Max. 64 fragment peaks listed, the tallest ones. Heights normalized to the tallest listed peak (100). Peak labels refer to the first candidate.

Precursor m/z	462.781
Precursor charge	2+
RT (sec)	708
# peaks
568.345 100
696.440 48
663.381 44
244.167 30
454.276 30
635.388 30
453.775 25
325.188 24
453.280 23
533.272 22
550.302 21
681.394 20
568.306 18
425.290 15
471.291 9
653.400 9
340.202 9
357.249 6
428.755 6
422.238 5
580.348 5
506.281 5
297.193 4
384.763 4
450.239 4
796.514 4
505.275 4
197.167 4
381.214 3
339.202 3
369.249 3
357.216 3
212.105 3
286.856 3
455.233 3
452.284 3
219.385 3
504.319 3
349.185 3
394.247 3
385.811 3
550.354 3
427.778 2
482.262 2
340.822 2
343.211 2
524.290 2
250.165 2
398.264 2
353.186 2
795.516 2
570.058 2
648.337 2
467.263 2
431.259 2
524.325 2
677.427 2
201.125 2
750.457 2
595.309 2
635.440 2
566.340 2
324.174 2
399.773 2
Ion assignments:
a2 201.13
int. PN 212.11
y2 244.17
int. PNI 325.19
b3-H2O 339.20
b3 357.22
y3 357.25
b7-NH3²⁺ 381.21
y7²⁺ 398.26
int. PNIP 422.24
y4-H2O 453.28
prec-H2O²⁺ 453.78
y4 471.29
b5-H2O 550.30
b5 568.31
y5 568.35
a6 653.40
b6-H2O 663.38
b6 681.39
y6 696.44
y7 795.52
Proposed sequence: EVKPNIPK
Probability correct: 99%
Competing matches: none found
Mods: none
Molecular formula: C42H73N11O12
Theoretical neutral mass: 923.5440 Da
Explained intensity: 65%
Taxon: Sus scrofa
Measured neutral mass: 923.547 Da
Order taken from the database: P7-K8

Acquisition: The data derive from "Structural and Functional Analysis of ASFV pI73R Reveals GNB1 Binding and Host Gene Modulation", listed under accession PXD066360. Source organism: Sus scrofa domesticus. Recorded for this sample: strain: WSL (wild boar lung cell line); material: cells; genotype: overexpression of ASFV pI73R-GFP. Protease used: trypsin. These spectra were measured on timsTOF Pro.